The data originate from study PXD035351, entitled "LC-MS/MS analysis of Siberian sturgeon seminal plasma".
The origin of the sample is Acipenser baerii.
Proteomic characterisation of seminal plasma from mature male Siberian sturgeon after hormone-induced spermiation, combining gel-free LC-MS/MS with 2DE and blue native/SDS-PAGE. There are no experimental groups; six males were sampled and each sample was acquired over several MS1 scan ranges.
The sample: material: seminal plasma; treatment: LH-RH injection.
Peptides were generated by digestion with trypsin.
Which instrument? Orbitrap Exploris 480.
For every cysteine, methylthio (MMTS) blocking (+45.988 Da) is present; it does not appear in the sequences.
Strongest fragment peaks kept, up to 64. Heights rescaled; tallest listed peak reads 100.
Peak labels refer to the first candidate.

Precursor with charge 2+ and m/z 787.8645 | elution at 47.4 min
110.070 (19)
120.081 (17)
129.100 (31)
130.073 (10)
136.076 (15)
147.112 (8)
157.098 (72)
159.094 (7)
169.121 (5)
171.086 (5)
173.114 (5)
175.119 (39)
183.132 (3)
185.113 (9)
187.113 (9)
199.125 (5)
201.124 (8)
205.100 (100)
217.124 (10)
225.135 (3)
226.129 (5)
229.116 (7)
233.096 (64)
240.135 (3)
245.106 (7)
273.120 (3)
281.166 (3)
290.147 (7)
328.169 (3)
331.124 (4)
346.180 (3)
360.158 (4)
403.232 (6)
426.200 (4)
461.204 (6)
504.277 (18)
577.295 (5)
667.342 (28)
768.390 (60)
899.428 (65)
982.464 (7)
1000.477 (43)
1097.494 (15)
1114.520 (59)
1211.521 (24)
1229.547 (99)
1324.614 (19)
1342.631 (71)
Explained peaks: 136.076 -> Y immonium, 175.119 -> y1+, 201.124 -> internal LD-CO, 205.100 -> a2+, 229.116 -> internal LD, 233.096 -> b2+, 273.120 -> y2-NH3+, 290.147 -> y2+, 328.169 -> b3-H2O+, 331.124 -> internal DNT, 346.180 -> b3+, 360.158 -> internal MLD, 403.232 -> y3+, 461.204 -> b4+, 504.277 -> y4+, 667.342 -> y5+, 768.390 -> y6+, 899.428 -> y7+, 982.464 -> y8-H2O+, 1000.477 -> y8+, 1097.494 -> y9-NH3+, 1114.520 -> y9+, 1229.547 -> y10+, 1324.614 -> y11-H2O+, 1342.631 -> y11+
Peptide: TMLDNTMTYTLDR
Confidence: confident, 99%
Modifications: none
Chemical formula: C65H107N17O24S2
Calculated mass: 1573.7116 Da
Precursor mass error: +1.8 ppm
Bond coverage: 11 of 12
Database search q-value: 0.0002
Order not fixed by the main ion series: T1-M2